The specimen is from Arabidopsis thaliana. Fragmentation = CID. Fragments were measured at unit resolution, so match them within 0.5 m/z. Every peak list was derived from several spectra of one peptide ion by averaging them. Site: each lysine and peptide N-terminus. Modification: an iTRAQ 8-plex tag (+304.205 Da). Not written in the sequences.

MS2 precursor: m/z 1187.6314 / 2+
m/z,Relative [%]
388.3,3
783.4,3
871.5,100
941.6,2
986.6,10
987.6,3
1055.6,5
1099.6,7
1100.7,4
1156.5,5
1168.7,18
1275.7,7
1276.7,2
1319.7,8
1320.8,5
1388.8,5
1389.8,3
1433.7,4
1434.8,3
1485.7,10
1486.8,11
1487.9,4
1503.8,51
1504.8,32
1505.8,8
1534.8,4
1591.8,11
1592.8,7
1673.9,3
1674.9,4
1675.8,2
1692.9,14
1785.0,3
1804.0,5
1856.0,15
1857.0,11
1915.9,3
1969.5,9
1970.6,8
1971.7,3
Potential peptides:
* TIYTGTNGYLDGLEIGQVR [confident, 99%]
PTMs: only the fixed ones
Calculated mass: 2373.2483 Da
Intensity explained: 85%
Bonds covered: 11 of 18
From protein: ATP synthase subunit alpha, chloroplastic (atpA, P56757)
Location: 437-455
Species: Arabidopsis thaliana
Order not shown by the fragments: T1-I2, G8-Y9, G12-L13, E14-I15, G16-R19
Assignments: 783.4 b4 | 871.5 y8 | 941.6 b6 | 986.6 y9 | 987.6 y9 iso1 | 1055.6 b7 | 1099.6 y10 | 1100.7 y10 iso1 | 1275.7 b9 | 1276.7 b9 iso1 | 1319.7 y12 | 1320.8 y12 iso1 | 1388.8 b10 | 1389.8 b10 iso1 | 1433.7 y13 | 1434.8 y13 iso1 | 1485.7 b11-H2O | 1486.8 b11-NH3 | 1487.9 b11-NH3 iso1 | 1503.8 b11 | 1504.8 b11 iso1 | 1534.8 y14 | 1591.8 y15 | 1592.8 y15 iso1 | 1673.9 b13 | 1674.9 y16-H2O | 1692.9 y16 | 1785.0 b14-H2O | 1856.0 y17 | 1857.0 y17 iso1 | 1915.9 b15